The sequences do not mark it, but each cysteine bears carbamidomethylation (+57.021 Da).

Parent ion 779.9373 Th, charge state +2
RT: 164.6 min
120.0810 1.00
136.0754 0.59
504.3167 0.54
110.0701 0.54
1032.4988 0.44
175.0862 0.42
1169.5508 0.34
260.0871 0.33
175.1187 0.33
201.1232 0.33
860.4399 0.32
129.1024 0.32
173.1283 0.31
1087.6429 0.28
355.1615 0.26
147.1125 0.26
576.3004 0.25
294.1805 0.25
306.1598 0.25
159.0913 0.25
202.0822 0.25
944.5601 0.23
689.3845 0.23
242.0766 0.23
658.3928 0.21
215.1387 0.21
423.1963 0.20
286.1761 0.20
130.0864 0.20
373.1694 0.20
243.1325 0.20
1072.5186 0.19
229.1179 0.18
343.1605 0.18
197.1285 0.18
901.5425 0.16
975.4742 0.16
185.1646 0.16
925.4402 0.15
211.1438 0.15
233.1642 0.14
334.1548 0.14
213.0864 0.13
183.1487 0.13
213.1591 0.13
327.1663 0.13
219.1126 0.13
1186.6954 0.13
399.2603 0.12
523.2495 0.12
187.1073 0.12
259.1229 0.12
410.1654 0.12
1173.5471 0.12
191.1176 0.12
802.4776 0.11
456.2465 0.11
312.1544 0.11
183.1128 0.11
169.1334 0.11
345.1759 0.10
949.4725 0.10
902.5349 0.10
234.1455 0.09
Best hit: DGSIVSVVIINDLSK 99%
Modified residues: none; Elemental formula: C68H119N17O24; Intensity explained: 22%; Bonds covered: 9 of 14; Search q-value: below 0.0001; Protein: Uncharacterized protein (A0A5K4FAK2); Protein positions: 248-262; Organism: Schistosoma mansoni
Peak assignments: 129.1024: y1-18, 130.0864: y1-17, 147.1125: y1, 234.1455: y2, 242.0766: b3-18, 260.0871: b3, 345.1759: a4, 355.1615: b4-18, 373.1694: b4, 576.3004: y5, 689.3845: y6, 802.4776: y7, 901.5425: y8, 1087.6429: y10, 1186.6954: y11

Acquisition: Species of origin: Schistosoma mansoni. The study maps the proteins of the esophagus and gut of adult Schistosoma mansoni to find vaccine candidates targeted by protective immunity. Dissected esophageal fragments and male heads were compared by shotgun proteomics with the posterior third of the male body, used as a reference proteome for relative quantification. Conditions of this sample: material: male posterior third (back end); time: adult, 45 days after mouse infection; sex: male. The peptides result from digestion with trypsin.